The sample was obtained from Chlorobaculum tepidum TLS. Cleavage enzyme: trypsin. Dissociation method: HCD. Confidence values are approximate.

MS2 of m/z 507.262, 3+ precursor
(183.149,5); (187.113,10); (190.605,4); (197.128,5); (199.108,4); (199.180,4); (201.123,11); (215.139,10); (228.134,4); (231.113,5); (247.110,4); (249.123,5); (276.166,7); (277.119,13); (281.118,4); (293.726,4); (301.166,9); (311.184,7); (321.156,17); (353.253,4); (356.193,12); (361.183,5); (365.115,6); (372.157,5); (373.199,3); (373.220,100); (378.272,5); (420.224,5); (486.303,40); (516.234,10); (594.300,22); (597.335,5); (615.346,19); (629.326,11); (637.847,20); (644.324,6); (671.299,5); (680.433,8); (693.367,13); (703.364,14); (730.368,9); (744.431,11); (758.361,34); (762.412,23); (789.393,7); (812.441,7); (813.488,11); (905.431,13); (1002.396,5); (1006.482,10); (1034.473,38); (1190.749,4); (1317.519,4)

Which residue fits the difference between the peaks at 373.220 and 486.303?
The distance between the peaks is 113.083, which fits the residue mass of leucine or isoleucine (L/I), 113.084.

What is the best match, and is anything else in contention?
GGMNRLEFEIPTR (confidence 0.99)

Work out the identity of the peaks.
187.113: y3²⁺; 199.108: internal-PT; 249.123: internal-EF-CO; 276.166: y2; 277.119: internal-EF; 356.193: y3-NH3; 373.199: y6-NH3²⁺; 373.220: y3; 486.303: y4; 516.234: b5; 597.335: y5-H2O; 615.346: y5; 637.847: y10²⁺; 703.364: y11²⁺; 730.368: a7; 758.361: b7; 762.412: y6; 905.431: b8; 1006.482: a9; 1034.473: b9

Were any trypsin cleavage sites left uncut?
Yes, 1: after R5.

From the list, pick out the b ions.
b5, b7, b8 and b9.